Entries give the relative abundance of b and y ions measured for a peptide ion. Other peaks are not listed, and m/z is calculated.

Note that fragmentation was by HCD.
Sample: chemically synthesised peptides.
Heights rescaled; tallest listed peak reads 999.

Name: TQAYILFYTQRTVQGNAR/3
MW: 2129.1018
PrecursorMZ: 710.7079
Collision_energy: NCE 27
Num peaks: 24
175.119 20 y1
230.114 401 b2
246.156 6 y2
301.151 216 b3
417.220 11 y4
451.252 7 y8²⁺
464.214 75 b4
515.281 14 y9²⁺
545.279 19 y5
565.805 40 y10²⁺
577.298 29 b5
644.347 7 y6
647.337 128 y11²⁺
690.382 3 b6
693.364 14 b11²⁺
720.871 306 y12²⁺
745.395 10 y7
777.413 519 y13²⁺
793.422 3 b13²⁺
833.955 383 y14²⁺
915.487 414 y15²⁺
942.984 11 b16²⁺
951.005 999 y16²⁺
1015.034 13 y17²⁺

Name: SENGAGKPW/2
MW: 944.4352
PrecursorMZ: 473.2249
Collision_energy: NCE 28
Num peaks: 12
205.097 251 y1
217.082 999 b2
302.150 619 y2
331.125 87 b3
365.188 125 y7²⁺
388.146 56 b4
430.245 97 y3
487.266 561 y4
558.303 242 y5
615.325 484 y6
644.300 44 b7
729.368 976 y7

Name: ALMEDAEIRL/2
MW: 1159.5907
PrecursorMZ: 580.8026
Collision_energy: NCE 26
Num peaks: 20
132.102 17 y1
185.128 524 b2
288.203 127 y2
316.169 109 b3
401.287 144 y3
445.212 60 b4
488.742 536 y8²⁺
515.255 37 b9²⁺
530.330 158 y4
545.284 72 y9²⁺
560.238 41 b5
601.367 254 y5
631.276 22 b6
716.394 682 y6
760.318 28 b7
845.436 923 y7
873.402 10 b8
976.477 999 y8
1029.503 13 b9
1089.561 15 y9

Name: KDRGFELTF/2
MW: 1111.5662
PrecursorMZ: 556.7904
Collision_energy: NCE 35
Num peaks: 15
166.086 927 y1
244.129 36 b2
267.134 783 y2
302.664 32 b5²⁺
367.185 296 b6²⁺
400.230 70 b3
423.727 478 b7²⁺
457.252 30 b4
474.251 296 b8²⁺
604.320 103 b5
733.363 999 b6
846.447 690 b7
869.452 40 y7
947.495 141 b8
984.479 71 y8

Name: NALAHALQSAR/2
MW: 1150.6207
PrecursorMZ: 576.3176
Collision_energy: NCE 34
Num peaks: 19
175.119 202 y1
186.087 436 b2
246.156 36 y2
299.171 579 b3
333.188 100 y3
370.208 122 b4
391.717 659 y7²⁺
427.236 265 y8²⁺
461.247 156 y4
483.778 260 y9²⁺
507.267 152 b5
519.296 123 y10²⁺
574.331 425 y5
578.305 96 b6
645.368 999 y6
691.389 45 b7
782.427 995 y7
853.464 959 y8
966.548 268 y9

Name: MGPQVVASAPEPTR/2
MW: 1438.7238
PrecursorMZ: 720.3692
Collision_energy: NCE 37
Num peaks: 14
175.119 124 y1
189.069 16 b2
286.122 77 b3
373.219 270 y3
414.181 135 b4
513.249 75 b5
599.315 281 y5
670.352 124 y6
757.384 368 y7
828.421 737 y8
927.489 999 y9
1026.558 417 y10
1154.616 96 y11
1308.691 18 y13